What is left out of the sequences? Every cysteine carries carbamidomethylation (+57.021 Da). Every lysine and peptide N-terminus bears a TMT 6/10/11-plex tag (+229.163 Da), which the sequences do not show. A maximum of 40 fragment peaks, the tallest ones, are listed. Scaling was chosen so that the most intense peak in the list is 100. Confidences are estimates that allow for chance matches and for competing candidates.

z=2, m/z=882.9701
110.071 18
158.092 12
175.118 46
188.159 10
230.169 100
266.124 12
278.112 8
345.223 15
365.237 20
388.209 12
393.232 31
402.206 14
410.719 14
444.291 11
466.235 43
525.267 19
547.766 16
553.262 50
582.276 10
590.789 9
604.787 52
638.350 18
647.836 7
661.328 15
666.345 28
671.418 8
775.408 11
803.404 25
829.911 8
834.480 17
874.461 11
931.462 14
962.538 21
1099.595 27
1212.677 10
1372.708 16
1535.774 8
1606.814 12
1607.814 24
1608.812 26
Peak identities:
m/z 175.118: y1
m/z 345.223: y3
m/z 444.291: y4
m/z 671.418: y6
m/z 834.480: y7
m/z 962.538: y8
m/z 1099.595: y9
m/z 1212.677: y10
m/z 1372.708: y11
m/z 393.232: b1
m/z 553.262: b2
m/z 666.345: b3
m/z 803.404: b4
m/z 931.462: b5
m/z 547.766: b6^2+
m/z 604.787: b7^2+
m/z 661.328: b8^2+
m/z 158.092: y1-NH3
m/z 365.237: a1
m/z 525.267: a2
m/z 638.350: a3
m/z 775.408: a4
m/z 874.461: parent-NH3^2+
m/z 266.124: internal HQ
m/z 278.112: internal YN
m/z 110.071: immonium H
m/z 230.169: whole tag
Putative IDs:
1) YCLHQYNIVGLR, probability 0.99
Modifications: only the fixed ones
Explained intensity: 76%
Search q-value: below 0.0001
From protein: Methylcrotonoyl-CoA carboxylase subunit alpha, mitochondrial (Mccc1, Q99MR8)
Location: 449-460

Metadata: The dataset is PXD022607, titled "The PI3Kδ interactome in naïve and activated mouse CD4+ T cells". In terms of species, the sample is from Mus musculus. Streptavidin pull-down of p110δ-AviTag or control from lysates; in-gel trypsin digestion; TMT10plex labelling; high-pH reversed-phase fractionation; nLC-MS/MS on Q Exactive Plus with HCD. Sample conditions: material: CD4+ T cell blasts; extract: streptavidin affinity purification; mixed: p110δ-AviTag vs control pull-down, unstimulated vs TCR-stimulated. The digestion used trypsin. Spectra from Q Exactive Plus, fragmentation method HCD.